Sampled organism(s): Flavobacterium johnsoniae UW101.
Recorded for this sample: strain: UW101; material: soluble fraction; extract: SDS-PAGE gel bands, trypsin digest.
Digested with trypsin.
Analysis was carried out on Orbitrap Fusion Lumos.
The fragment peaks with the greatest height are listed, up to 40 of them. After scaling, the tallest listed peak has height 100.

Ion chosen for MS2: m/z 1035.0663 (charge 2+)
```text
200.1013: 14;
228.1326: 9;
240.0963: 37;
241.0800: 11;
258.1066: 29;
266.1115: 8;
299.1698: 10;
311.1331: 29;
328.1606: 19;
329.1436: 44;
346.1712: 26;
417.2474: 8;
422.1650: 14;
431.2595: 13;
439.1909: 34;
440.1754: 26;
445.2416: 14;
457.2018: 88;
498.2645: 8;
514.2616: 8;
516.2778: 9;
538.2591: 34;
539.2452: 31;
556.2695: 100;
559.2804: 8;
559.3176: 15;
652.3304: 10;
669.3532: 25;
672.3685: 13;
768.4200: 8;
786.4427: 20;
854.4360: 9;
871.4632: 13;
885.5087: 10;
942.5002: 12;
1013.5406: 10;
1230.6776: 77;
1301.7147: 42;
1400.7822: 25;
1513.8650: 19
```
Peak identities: [(556.2695, "b5"), (457.2018, "b4"), (1230.6776, "y12"), (329.1436, "b3"), (1301.7147, "y13"), (240.0963, "b2-H2O"), (538.2591, "b5-H2O"), (439.1909, "b4-H2O"), (539.2452, "b5-NH3"), (311.1331, "b3-H2O"), (258.1066, "b2"), (440.1754, "b4-NH3"), (669.3532, "b6"), (1400.7822, "y14"), (786.4427, "y8"), (1513.8650, "y15"), (559.3176, "y6"), (200.1013, "internal AQ"), (445.2416, "internal PTFV"), (672.3685, "internal PTFVNL"), (431.2595, "y5"), (241.0800, "b2-NH3"), (299.1698, "internal AQV"), (885.5087, "y9"), (652.3304, "b6-NH3"), (228.1326, "internal QV"), (559.2804, "internal PTFVN"), (768.4200, "b7")]
Top hit: (+42.01)-TNAQVIVAPTFVNLQAAAAK (confidence 50%)
Observed mass: 2068.118 Da